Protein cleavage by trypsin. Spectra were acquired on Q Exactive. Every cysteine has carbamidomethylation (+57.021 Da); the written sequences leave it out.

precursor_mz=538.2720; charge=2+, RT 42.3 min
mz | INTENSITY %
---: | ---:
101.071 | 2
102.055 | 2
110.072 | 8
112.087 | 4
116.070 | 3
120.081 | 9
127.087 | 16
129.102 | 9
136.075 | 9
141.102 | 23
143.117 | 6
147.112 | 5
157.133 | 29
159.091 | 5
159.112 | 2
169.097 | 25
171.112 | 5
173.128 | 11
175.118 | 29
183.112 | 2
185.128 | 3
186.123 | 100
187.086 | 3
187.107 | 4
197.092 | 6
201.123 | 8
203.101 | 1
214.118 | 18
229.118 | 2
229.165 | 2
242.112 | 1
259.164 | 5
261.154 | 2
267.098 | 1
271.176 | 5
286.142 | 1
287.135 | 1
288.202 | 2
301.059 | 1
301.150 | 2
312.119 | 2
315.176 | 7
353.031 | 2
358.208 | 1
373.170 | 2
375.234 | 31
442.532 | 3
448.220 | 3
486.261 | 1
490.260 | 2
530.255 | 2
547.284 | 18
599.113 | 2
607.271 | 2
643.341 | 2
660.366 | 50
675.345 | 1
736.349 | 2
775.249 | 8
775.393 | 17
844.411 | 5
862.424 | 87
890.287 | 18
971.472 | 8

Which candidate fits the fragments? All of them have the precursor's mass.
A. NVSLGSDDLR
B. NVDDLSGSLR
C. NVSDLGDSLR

Final answer: C, NVSDLGDSLR. How many b and y ions match? 6 for A, 5 for B and 10 for C.

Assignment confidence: 99%
Peak identities: 112.087 = imm R-NH3, 143.117 = internal-LG-CO, 159.112 = internal-VS-CO, 169.097 = internal-VS-H2O, 171.112 = internal-LG, 173.128 = internal-SL-CO, 175.118 = y_1, 183.112 = internal-SL-H2O, 186.123 = a_2, 187.107 = internal-VS, 197.092 = b_2-NH3, 201.123 = internal-SL, 214.118 = b_2, 229.118 = internal-DL, 271.176 = y_2-NH3, 286.142 = internal-DLG, 288.202 = y_2, 301.150 = b_3, 358.208 = y_3-NH3, 373.170 = internal-SDLG, 375.234 = y_3, 490.260 = y_4, 530.255 = y_5-NH3, 547.284 = y_5, 643.341 = y_6-NH3, 660.366 = y_6, 775.393 = y_7, 844.411 = y_8-H2O, 862.424 = y_8